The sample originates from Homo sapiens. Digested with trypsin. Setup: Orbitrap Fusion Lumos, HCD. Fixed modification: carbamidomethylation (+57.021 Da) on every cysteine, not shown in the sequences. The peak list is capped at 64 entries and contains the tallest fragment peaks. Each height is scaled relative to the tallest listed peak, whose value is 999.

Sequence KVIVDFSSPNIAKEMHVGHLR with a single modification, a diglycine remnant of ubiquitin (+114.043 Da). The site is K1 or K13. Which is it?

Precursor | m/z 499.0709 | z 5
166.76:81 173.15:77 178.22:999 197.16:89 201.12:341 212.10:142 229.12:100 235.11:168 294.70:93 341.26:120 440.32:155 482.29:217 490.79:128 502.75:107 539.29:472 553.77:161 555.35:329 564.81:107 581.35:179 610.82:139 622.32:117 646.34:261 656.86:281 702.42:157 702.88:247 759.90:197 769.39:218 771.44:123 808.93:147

Placement on K13 fits y13+++ at 539.29, b5+ at 555.35 and y10++ at 646.34; placement on K1 does not. The modification is assigned to K13: KVIVDFSSPNIAK[+114.0429]EMHVGHLR.

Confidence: 0.99
Fragment matches:
  212.10 internal-PN
  235.11 internal-FS
  341.26 b3+
  440.32 b4+
  482.29 y4+
  539.29 y13+++
  555.35 b5+
  581.35 y5+
  610.82 y9++
  646.34 y10++
  702.42 b6+
  702.88 y11++
  759.90 y12++
  771.44 b7-H2O+